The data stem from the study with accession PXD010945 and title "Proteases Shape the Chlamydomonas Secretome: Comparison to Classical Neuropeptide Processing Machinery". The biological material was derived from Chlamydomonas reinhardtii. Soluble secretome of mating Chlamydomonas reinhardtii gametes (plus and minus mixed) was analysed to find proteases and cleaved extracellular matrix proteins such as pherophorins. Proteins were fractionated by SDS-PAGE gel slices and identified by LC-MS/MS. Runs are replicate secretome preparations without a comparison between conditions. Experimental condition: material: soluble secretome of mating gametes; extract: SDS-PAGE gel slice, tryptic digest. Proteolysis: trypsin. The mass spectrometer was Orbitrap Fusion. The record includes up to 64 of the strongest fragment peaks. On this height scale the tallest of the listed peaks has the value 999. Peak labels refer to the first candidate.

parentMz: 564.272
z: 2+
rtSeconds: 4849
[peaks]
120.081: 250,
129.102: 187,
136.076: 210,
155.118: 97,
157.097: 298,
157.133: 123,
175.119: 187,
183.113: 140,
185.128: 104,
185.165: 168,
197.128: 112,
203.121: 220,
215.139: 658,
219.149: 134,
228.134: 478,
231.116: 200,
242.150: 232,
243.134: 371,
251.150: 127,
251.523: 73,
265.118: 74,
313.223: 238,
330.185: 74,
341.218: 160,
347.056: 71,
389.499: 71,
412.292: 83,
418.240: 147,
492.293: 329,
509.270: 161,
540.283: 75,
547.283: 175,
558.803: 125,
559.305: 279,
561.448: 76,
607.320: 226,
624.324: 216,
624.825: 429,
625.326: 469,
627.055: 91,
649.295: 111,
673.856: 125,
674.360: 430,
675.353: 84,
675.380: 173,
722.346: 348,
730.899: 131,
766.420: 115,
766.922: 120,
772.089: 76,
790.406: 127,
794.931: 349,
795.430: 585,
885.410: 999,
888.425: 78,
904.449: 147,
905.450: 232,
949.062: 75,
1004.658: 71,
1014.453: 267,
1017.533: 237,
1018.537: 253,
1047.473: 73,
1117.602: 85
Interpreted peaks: y1 = 175.12; y4 = 492.29; y5 = 607.32; y6 = 722.35; y7 = 885.41; y8 = 1014.45; b2 = 243.13; a2 = 215.14; imm. F = 120.08; imm. Y = 136.08
Ranked matches:
* IEYDDFGLR | almost certain
PTMs: none
Calculated mass: 1126.5295 Da
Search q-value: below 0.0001
From protein: PRC-barrel domain-containing protein (CHLRE_17g738200v5, A0A2K3CRJ5)
Residues: 138-146
Organism: Chlamydomonas reinhardtii
Residues the ladder does not order: F6-L8